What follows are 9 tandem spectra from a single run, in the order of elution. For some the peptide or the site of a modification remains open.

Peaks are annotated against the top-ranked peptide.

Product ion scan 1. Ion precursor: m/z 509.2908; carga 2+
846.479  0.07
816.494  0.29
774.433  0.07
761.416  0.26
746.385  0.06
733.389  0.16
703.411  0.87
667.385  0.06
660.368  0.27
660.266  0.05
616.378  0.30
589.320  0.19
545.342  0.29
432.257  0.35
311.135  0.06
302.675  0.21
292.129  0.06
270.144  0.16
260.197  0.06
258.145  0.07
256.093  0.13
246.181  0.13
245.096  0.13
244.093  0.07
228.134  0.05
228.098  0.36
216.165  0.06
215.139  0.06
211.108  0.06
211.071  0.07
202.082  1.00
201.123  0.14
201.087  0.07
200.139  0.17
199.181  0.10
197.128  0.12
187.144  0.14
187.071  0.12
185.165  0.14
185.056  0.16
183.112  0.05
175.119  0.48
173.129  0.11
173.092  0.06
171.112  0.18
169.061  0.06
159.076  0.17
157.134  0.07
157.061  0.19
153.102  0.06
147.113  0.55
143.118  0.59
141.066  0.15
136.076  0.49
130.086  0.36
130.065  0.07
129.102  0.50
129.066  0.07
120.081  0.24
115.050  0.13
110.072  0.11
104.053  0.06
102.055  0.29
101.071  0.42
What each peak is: none
ID: no confident match

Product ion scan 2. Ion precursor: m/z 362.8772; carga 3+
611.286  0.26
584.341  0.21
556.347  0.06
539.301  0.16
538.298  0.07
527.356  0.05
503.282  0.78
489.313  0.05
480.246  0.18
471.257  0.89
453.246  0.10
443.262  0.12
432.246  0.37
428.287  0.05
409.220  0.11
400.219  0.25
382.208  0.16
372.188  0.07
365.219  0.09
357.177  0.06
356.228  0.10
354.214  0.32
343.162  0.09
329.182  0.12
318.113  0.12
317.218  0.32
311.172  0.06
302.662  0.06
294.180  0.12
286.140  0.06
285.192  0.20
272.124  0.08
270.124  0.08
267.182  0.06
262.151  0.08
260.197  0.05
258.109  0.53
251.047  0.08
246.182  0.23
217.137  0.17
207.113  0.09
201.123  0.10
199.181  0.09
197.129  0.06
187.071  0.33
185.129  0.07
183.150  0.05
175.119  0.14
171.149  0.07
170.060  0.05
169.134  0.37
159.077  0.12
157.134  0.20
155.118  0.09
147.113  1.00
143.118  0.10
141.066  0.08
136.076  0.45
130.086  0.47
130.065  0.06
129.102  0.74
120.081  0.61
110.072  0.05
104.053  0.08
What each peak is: 147.113: y1, 246.182: y2, 317.218: y3, 432.246: y4, 503.282: y5, 285.192: b3, 400.219: b4, 471.257: b5, 584.341: b6, 129.102: y1-H2O, 130.086: y1-NH3, 267.182: b3-H2O, 382.208: b4-H2O, 453.246: b5-H2O, 443.262: a5, 556.347: a6, 157.134: int(AL-CO), 159.077: int(DA-CO), 185.129: int(AL), 187.071: int(DA), 258.109: int(ADA), 272.124: int(GVD), 286.140: int(VDA), 343.162: int(GVDA), 357.177: int(ADAV)
ID: KGVDALADAVK
Confidence in the match: 99%

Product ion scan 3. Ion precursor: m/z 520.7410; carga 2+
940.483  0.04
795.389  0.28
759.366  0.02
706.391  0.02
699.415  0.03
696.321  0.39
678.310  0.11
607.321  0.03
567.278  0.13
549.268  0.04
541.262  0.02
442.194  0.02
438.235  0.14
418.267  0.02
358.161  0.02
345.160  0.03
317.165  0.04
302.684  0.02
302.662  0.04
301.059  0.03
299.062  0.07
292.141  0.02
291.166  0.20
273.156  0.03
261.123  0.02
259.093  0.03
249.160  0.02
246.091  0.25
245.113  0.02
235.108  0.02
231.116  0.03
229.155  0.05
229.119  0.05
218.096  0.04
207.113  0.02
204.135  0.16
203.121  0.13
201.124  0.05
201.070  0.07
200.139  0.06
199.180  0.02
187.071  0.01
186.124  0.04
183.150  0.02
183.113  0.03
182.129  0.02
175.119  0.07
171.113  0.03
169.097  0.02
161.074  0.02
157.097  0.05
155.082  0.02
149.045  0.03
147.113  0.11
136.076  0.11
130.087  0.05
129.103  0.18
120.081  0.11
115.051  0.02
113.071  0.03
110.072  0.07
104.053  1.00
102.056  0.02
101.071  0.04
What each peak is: 147.113: y1, 204.135: y2, 291.166: y3, 438.235: y4, 567.278: y5, 696.321: y6, 795.389: y7, 115.051: b2, 246.091: b3, 345.160: b4, 129.103: y1-H2O, 130.087: y1-NH3, 186.124: y2-H2O, 273.156: y3-H2O, 549.268: y5-H2O, 678.310: y6-H2O, 218.096: a3, 317.165: a4, 201.124: int(VE-CO), 203.121: int(MV-CO), 207.113: int(FS-CO), 229.119: int(VE), 231.116: int(MV), 235.108: int(FS), 259.093: int(EE), 358.161: int(VEE), 102.056: Imm-E, 104.053: Imm-M, 120.081: Imm-F
ID: GGMVEEFSGK
Confidence in the match: 99%

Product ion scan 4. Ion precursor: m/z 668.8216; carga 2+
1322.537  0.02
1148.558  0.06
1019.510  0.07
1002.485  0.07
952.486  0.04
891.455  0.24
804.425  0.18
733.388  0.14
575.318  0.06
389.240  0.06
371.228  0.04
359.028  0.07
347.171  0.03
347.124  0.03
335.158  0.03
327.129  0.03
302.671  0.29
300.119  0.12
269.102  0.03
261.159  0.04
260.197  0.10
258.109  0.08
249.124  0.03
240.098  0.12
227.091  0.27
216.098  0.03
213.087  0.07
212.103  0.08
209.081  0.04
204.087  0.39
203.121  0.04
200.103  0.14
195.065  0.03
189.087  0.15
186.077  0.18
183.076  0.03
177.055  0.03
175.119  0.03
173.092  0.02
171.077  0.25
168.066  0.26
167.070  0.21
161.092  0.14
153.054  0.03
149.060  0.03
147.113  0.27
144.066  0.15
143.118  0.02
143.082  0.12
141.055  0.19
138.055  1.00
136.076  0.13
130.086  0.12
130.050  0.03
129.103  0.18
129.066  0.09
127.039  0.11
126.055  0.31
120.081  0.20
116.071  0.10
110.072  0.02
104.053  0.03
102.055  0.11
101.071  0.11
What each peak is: 147.113: y1, 260.197: y2, 389.240: y3, 575.318: y4, 733.388: y6, 804.425: y7, 891.455: y8, 1019.510: y9, 1148.558: y10, 189.087: b2, 129.103: y1-H2O, 130.086: y1-NH3, 371.228: y3-H2O, 1002.485: y9-NH3, 171.077: b2-H2O, 300.119: b3-H2O, 161.092: a2, 216.098: int(SAG), 101.071: Imm-Q, 102.055: Imm-E
ID: STEQSAGTWELK
Confidence in the match: 99%

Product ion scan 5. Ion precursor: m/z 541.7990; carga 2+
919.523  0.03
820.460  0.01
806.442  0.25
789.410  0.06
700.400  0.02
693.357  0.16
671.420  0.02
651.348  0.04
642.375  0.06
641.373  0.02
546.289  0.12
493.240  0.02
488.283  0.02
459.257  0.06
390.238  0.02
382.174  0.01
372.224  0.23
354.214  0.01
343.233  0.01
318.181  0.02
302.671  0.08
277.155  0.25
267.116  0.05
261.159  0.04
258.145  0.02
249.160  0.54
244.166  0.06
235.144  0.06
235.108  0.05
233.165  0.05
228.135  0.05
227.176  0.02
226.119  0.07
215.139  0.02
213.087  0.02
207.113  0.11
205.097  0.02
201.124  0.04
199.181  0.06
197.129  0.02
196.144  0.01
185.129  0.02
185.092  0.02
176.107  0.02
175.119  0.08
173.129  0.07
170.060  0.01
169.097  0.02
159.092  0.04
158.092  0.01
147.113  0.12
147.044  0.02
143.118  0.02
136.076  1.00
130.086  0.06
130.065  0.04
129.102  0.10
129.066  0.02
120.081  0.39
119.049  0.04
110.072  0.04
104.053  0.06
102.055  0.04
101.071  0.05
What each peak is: 147.113: y1, 372.224: y3, 459.257: y4, 546.289: y5, 693.357: y6, 806.442: y7, 919.523: y8, 277.155: b2, 390.238: b3, 129.102: y1-H2O, 130.086: y1-NH3, 258.145: y2-NH3, 354.214: y3-H2O, 789.410: y7-NH3, 249.160: a2, 185.092: int(SP), 199.181: int(LL-CO), 207.113: int(FS-CO), 226.119: int(PQ), 227.176: int(LL), 233.165: int(LF-CO), 235.108: int(FS), 261.159: int(LF), 101.071: Imm-Q, 120.081: Imm-F, 136.076: Imm-Y
ID: YLLFSSPQK
Confidence in the match: 98%

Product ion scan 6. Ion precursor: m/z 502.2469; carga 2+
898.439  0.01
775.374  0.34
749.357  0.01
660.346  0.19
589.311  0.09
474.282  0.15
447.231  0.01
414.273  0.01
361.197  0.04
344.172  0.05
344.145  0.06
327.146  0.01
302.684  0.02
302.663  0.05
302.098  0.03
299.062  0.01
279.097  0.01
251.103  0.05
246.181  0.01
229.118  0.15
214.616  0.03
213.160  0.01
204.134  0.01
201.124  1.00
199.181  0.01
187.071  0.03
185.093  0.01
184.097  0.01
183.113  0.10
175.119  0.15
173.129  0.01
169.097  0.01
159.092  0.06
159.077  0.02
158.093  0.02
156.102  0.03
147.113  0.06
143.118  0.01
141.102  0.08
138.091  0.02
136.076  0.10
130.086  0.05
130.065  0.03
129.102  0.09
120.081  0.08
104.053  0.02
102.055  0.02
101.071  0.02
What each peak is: 175.119: y1, 361.197: y2, 474.282: y3, 589.311: y4, 660.346: y5, 775.374: y6, 229.118: b2, 344.145: b3, 158.093: y1-NH3, 344.172: y2-NH3, 201.124: a2, 159.077: int(DA-CO), 187.071: int(DA), 302.098: int(DAD), 159.092: Imm-W
ID: DLDADLWR
Confidence in the match: 95%

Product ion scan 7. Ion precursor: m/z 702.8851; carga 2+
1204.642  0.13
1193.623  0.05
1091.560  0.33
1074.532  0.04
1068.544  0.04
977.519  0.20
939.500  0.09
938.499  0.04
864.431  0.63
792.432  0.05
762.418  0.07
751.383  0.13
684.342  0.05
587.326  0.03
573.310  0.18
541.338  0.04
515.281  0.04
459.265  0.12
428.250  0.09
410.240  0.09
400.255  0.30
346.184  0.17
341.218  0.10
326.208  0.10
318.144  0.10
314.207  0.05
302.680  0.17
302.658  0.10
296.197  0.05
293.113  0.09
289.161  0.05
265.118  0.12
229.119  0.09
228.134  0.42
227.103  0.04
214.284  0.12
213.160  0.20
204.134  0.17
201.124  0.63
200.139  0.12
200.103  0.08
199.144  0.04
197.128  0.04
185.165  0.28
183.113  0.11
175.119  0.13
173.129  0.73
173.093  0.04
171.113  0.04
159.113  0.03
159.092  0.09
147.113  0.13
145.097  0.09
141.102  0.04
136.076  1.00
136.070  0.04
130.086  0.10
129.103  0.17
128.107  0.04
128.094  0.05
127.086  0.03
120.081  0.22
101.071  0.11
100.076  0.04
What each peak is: 175.119: y1, 289.161: y3, 346.184: y4, 459.265: y5, 573.310: y6, 864.431: y8, 977.519: y9, 1091.560: y10, 1204.642: y11, 201.124: b2, 314.207: b3, 428.250: b4, 541.338: b5, 684.342: y7-NH3, 1074.532: y10-NH3, 183.113: b2-H2O, 296.197: b3-H2O, 410.240: b4-H2O, 173.129: a2, 400.255: a4, 171.113: int(LG), 200.139: int(IN-CO), 228.134: int(IN), 341.218: int(IIN), 101.071: Imm-Q, 136.076: Imm-Y
ID: SIINLYQNLGGGR
Confidence in the match: 99%

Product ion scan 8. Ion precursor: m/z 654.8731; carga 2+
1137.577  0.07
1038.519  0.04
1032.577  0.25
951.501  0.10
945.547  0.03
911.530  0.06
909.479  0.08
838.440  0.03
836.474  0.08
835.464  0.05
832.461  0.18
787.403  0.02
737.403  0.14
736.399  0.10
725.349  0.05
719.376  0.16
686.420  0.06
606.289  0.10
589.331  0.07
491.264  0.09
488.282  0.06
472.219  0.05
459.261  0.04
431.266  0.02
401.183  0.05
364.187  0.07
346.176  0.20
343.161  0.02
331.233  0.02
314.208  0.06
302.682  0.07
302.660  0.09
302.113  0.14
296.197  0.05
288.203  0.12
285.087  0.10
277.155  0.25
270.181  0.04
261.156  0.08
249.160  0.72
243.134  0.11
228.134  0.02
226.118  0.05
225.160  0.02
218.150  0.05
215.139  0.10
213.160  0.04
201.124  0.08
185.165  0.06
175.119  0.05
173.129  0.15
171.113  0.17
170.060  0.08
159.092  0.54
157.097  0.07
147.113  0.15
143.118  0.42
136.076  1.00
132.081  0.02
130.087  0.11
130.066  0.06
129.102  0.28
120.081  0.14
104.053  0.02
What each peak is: 147.113: y1, 491.264: y4, 606.289: y5, 719.376: y6, 832.461: y7, 945.547: y8, 1032.577: y9, 277.155: b2, 364.187: b3, 129.102: y1-H2O, 130.087: y1-NH3, 346.176: b3-H2O, 459.261: b4-H2O, 249.160: a2, 173.129: int(LS-CO), 201.124: int(LS), 296.197: int(LSI-H2O), 314.208: int(LSI), 343.161: int(LDN), 104.053: Imm-M, 136.076: Imm-Y
ID: YLSILLDNMVK
Confidence in the match: 90%

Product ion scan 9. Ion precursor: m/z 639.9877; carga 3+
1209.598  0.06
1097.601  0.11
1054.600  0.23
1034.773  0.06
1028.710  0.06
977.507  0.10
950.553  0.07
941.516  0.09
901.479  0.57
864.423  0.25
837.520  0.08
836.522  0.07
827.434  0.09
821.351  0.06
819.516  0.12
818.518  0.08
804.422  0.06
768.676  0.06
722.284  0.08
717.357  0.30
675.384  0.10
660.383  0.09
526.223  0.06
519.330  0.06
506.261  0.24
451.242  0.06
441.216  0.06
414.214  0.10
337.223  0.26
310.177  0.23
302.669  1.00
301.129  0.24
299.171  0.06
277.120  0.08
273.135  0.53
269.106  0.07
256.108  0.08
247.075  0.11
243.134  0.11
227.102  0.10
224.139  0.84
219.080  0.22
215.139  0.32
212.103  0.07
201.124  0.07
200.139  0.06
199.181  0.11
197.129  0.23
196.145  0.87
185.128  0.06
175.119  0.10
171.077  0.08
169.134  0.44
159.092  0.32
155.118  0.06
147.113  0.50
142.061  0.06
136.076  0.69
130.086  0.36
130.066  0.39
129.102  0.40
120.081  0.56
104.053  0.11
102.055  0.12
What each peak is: none
ID: none found

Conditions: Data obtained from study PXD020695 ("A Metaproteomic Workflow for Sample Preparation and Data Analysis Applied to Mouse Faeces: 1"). Recorded for this sample: organism: mouse gut metagenome; material: faeces. The digestion used trypsin. Fragmentation by HCD; spectra measured on Q Exactive HF.